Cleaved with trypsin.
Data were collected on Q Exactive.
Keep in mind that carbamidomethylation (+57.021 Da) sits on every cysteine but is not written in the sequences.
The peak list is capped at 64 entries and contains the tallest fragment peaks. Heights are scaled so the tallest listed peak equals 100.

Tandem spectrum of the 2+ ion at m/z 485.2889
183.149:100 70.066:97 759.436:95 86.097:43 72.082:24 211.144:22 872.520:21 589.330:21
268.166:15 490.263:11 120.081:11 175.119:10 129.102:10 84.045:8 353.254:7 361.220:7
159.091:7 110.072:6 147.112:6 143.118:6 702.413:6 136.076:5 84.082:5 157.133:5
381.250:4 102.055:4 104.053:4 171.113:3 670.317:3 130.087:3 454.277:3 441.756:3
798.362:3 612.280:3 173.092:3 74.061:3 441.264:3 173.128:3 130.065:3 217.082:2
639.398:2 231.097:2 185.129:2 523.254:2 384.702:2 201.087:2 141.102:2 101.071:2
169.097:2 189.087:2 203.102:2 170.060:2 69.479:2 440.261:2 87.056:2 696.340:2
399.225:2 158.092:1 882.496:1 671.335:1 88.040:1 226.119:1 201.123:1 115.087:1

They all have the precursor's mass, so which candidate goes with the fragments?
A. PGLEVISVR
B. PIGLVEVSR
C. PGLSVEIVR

The answer is B, PIGLVEVSR. Matched b and y ions per candidate: 5 for A, 10 for B and 4 for C.

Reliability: confident, 99%
Peak labels: imm. P (70.07), imm. V (72.08), imm. E-H2O (84.05), imm. L/I (86.10), imm. E (102.06), internal-IG-CO (143.12), y_1-NH3 (158.09), internal-IG (171.11), y_1 (175.12), a_2 (183.15), b_2 (211.14), b_3 (268.17), a_4 (353.25), y_3 (361.22), b_4 (381.25), internal-GLVE (399.23), y_4 (490.26), y_5 (589.33), y_6 (702.41), y_7 (759.44), y_8 (872.52)